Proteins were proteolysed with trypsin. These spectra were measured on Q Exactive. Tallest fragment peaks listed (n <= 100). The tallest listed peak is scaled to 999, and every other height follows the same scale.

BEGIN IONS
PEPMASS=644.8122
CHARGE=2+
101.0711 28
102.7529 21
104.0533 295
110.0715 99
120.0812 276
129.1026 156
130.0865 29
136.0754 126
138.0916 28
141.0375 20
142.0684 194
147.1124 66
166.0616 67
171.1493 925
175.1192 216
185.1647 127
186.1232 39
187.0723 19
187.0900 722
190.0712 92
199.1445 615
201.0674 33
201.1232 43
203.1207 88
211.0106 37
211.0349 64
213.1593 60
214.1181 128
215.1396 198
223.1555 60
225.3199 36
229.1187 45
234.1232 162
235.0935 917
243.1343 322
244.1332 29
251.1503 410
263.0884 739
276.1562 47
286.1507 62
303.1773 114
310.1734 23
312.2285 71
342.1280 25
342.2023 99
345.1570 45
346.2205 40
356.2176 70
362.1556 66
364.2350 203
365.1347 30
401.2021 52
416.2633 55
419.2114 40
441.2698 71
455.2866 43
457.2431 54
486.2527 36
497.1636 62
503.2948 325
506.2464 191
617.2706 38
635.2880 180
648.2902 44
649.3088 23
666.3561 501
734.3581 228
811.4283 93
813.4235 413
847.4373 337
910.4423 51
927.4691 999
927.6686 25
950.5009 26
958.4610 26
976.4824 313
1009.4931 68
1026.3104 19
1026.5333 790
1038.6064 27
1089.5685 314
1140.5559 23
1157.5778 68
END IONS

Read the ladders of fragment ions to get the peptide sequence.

Neutral precursor mass: 1287.610 Da, from m/z 644.8122 at charge 2+.

y ions read from the C-terminal end; the starting point is water plus a proton (19.018):
y1 175.1192: +156.1014 = R
y2 303.1773: +128.0581 = Q
y3 416.2633: +113.0860 = L/I
y4 503.2948: +87.0315 = S
y5 666.3561: +163.0613 = Y
y6 813.4235: +147.0674 = F
y7 927.4691: +114.0456 = N
y8 1026.5333: +99.0642 = V
y9 1157.5778: +131.0445 = M
The whole peptide (MH+) lies 131.04 above the last y ion, matching M

b ladder, starting at 1.007 for a proton, read from the N-terminus:
b2 263.0884: +262.0811 = a mass that would fit D + F, or D + M(+15.99), or M + M
b3 362.1556: +99.0672 = V

It matches MMVNFYSIQR, which is 1287.610 Da by calculation. These steps cannot tell L from I.

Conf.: high
Fragment assignments: 175.1192 [y1 +R], 303.1773 [y2 +Q], 416.2633 [y3 +I], 503.2948 [y4 +S], 666.3561 [y5 +Y], 813.4235 [y6 +F], 927.4691 [y7 +N], 1026.5333 [y8 +V], 1157.5778 [y9 +M], 263.0884 [b2 +MM], 362.1556 [b3 +V], 286.1507 [y2-NH3], 910.4423 [y7-NH3], 1140.5559 [y9-NH3], 235.0935 [a2], 186.1232 [internal VN-CO], 201.1232 [internal SI], 214.1181 [internal VN], 345.1570 [internal MVN], 101.0711 [Imm-Q], 104.0533 [Imm-M], 120.0812 [Imm-F], 136.0754 [Imm-Y]